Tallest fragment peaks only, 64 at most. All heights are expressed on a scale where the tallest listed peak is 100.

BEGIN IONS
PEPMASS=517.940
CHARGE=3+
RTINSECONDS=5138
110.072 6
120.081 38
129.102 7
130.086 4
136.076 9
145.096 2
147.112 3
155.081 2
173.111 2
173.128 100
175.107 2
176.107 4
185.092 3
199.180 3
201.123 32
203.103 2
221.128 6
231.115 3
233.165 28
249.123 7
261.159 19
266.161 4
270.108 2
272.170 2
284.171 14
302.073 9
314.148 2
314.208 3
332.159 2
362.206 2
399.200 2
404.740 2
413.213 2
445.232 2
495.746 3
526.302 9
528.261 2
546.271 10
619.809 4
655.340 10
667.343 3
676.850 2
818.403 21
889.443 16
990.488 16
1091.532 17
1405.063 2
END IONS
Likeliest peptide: SLLFTTAYELEHK
Match confidence: firm, 99%
Alternatives: none
Mods: none; Calculated monoisotopic mass: 1550.7981 Da; Share of listed intensity explained: 91%; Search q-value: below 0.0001; Order not shown by the fragments: S1-L2
Matched peaks: 110.072: Imm-H; 120.081: Imm-F; 129.102: y1-H2O; 130.086: y1-NH3; 136.076: Imm-Y; 147.112: y1; 173.128: a2; 175.107: TT-CO internal; 185.092: TT-H2O internal; 201.123: b2; 203.103: TT internal; 221.128: FT-CO internal; 231.115: FT-H2O internal; 233.165: LF-CO internal; 249.123: FT internal; 261.159: LF internal; 266.161: y2-H2O; 284.171: y2; 314.208: b3; 362.206: LFT internal; 413.213: y3; 495.746: y8²⁺; 526.302: y4; 546.271: y9²⁺; 619.809: y10²⁺; 655.340: y5; 667.343: y11-H2O²⁺; 818.403: y6; 889.443: y7; 990.488: y8; 1091.532: y9

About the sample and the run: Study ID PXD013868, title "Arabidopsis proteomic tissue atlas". This sample is of Arabidopsis thaliana origin. Conditions of this sample: strain: Columbia-0; genotype: wild type. Peptides were produced with trypsin as the protease. Spectra from Q Exactive HF, fragmentation method HCD.